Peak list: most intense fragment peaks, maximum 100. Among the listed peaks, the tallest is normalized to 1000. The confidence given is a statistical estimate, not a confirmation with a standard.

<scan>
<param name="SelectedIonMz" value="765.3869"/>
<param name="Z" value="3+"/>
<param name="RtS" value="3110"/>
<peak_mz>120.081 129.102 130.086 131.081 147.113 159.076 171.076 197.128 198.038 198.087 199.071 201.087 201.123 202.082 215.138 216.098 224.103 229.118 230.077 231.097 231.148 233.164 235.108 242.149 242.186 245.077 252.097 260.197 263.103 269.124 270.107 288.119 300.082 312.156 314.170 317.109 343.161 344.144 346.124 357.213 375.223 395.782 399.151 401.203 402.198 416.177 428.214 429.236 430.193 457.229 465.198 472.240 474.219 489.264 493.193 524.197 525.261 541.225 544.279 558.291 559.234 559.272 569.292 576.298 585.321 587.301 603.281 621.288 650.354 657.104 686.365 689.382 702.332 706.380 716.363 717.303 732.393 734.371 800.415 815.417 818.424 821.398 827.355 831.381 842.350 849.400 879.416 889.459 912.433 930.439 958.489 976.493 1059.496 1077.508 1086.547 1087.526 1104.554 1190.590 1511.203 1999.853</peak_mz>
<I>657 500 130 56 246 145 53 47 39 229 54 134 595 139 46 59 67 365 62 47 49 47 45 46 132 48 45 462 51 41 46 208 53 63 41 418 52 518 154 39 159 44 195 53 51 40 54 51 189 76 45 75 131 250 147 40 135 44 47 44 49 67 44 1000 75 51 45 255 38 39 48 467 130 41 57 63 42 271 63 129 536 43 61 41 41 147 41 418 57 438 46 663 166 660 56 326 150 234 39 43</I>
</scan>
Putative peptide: VEDLKTEDFIQSAEISNDLK (confidence 0.99)
Mods: none; Error: +2.8 ppm; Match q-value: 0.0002; Protein's organism: Mus musculus; Residues the ladder does not order: V1-E2
Matched peaks:
F immonium: 120.081
y1-18: 129.102
y1-17: 130.086
int. SA-28: 131.081
y1: 147.113
int. SA: 159.076
int. QS-18: 198.087
int. AE: 201.087
a2: 201.123
int. SN: 202.082
int. QS: 216.098
b2: 229.118
int. ND: 230.077
int. TE: 231.097
int. DF-28: 235.108
int. IQ: 242.149
y2-18: 242.186
int. ED: 245.077
y2: 260.197
int. DF: 263.103
int. SAE-18: 270.107
int. SAE: 288.119
int. AEI: 314.170
int. SND: 317.109
int. NDL: 343.161
b3: 344.144
int. TED: 346.124
y3-18: 357.213
y3: 375.223
y7-17^2: 401.203
int. QSAE: 416.177
a4: 429.236
int. ISND: 430.193
b4: 457.229
y4-17: 472.240
int. KTED: 474.219
y4: 489.264
int. TEDF: 493.193
y5-18: 558.291
y5-17: 559.272
y5: 576.298
b5: 585.321
b6: 686.365
y6: 689.382
y7-18: 800.415
b7: 815.417
y7: 818.424
y8: 889.459
b8-18: 912.433
b8: 930.439
y9-18: 958.489
y9: 976.493
b9-18: 1059.496
b9: 1077.508
y10-18: 1086.547
y10-17: 1087.526
y10: 1104.554
b10: 1190.590

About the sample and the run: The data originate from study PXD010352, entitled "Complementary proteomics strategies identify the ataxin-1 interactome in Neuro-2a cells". Taxonomy: Mus musculus. Digestion: trypsin. For these measurements the instrument was Q Exactive.